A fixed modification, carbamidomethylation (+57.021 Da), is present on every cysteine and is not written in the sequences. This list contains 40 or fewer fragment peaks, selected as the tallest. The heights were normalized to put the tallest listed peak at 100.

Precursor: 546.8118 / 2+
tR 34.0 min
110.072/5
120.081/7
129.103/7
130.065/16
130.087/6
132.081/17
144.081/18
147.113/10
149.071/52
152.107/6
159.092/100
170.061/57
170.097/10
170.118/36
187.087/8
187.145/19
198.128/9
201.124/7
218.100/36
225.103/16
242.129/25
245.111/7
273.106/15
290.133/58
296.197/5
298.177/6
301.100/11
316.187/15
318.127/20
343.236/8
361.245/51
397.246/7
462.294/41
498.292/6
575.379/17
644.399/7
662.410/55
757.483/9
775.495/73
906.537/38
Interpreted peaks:
- 129.103: y(1)-H2O
- 130.087: y(1)-NH3
- 147.113: y(1)
- 159.092: imm. W
- 201.124: internal LS
- 290.133: a(2)
- 298.177: internal TK[hydroxyisobutyryl]-H2O
- 316.187: internal TK[hydroxyisobutyryl]
- 318.127: b(2)
- 343.236: y(2)-H2O
- 361.245: y(2)
- 462.294: y(3)
- 575.379: y(4)
- 644.399: y(5)-H2O
- 662.410: y(5)
- 757.483: y(6)-H2O
- 775.495: y(6)
- 906.537: y(7)
Best hit: WMLSLTK[hydroxyisobutyryl]K
Match confidence: fairly confident, 90%
Mods: hydroxyisobutyrylation on K7
Molecular formula: C51H85N11O13S
Theoretical neutral mass: 1091.6049 Da
Precursor mass error: +3.8 ppm
Bond coverage: 7 of 7
Protein's organism: Mus musculus

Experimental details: Organism(s): Mus musculus. Digestion was done with trypsin. Data were collected with HCD fragmentation on Q Exactive Plus.